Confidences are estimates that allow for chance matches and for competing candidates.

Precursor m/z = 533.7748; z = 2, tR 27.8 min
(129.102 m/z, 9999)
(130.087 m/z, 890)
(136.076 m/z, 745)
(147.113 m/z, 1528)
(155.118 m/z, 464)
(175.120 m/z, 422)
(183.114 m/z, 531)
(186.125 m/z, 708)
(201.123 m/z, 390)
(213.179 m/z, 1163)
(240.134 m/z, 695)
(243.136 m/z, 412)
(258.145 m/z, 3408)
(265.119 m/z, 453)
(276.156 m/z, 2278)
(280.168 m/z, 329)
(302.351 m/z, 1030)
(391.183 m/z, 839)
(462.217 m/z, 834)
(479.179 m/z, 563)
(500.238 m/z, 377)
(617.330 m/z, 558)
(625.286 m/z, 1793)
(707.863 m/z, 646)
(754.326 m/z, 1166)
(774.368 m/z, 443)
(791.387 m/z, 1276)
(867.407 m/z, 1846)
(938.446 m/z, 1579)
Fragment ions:
ion	m/z
y1-H2O	129.102
y1-NH3	130.087
immonium Y	136.076
y1	147.113
b2-NH3	183.114
internal-IE	243.136
y2-H2O	258.145
y2	276.156
y3	391.183
y4	462.217
internal-EYAD	479.179
y5	625.286
y6	754.326
b7-NH3	774.368
b7	791.387
y7	867.407
y8	938.446
Assignment: KAIEYADEK
Estimated probability: 99%
Modified residues: none | Calculated monoisotopic mass: 1065.5342 Da | Backbone bonds with an ion: 8 of 8 | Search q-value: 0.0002 | From protein: Delta-1-pyrroline-5-carboxylate dehydrogenase, mitochondrial (PUT2, P07275) | Neutral mass: 1065.535 Da

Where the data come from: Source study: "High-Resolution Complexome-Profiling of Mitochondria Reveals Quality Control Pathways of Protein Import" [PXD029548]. The sample was obtained from Saccharomyces cerevisiae. Digestion: trypsin. Instrument of acquisition: Orbitrap Exploris 480.